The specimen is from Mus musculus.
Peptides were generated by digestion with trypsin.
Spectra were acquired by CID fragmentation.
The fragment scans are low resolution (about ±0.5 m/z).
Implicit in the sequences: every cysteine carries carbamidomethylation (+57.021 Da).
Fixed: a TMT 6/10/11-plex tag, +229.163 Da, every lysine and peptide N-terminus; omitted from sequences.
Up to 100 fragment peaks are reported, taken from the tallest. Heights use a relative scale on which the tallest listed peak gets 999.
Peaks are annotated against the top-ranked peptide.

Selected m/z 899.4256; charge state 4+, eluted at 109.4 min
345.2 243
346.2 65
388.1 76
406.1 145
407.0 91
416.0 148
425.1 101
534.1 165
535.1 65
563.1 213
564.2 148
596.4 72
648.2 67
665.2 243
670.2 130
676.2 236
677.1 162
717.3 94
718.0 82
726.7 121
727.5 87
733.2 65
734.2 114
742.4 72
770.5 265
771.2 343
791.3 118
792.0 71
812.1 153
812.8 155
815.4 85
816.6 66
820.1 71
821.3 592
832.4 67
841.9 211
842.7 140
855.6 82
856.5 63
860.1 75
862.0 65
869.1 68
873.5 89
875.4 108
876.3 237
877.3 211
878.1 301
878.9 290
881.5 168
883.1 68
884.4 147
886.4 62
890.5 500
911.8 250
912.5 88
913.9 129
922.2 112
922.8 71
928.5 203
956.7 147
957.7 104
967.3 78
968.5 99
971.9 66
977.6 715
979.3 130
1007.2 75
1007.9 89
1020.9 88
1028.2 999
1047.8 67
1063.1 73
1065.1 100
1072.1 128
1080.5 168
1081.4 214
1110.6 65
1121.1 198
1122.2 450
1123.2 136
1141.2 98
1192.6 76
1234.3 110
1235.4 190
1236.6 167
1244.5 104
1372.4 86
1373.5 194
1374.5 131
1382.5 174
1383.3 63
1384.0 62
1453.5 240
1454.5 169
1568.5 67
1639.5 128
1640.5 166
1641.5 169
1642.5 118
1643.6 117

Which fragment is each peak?
m/z 406.1: y3
m/z 534.1: y4
m/z 665.2: y5
m/z 742.4: y12++
m/z 771.2: y13++
m/z 821.3: y14++
m/z 878.1: y15++
m/z 913.9: y16++
m/z 1007.9: y18++
m/z 1072.1: y19++
m/z 1192.6: b8
m/z 977.6: b15++
m/z 1028.2: b16++
m/z 1121.1: b18++
m/z 388.1: y3-H2O
m/z 648.2: y5-NH3
m/z 869.1: y15-H2O++
m/z 1063.1: y19-H2O++
m/z 535.1: y4 M+1

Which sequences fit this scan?
* FAQENELMFLETSALTGENVEEAFMQCAR | 99%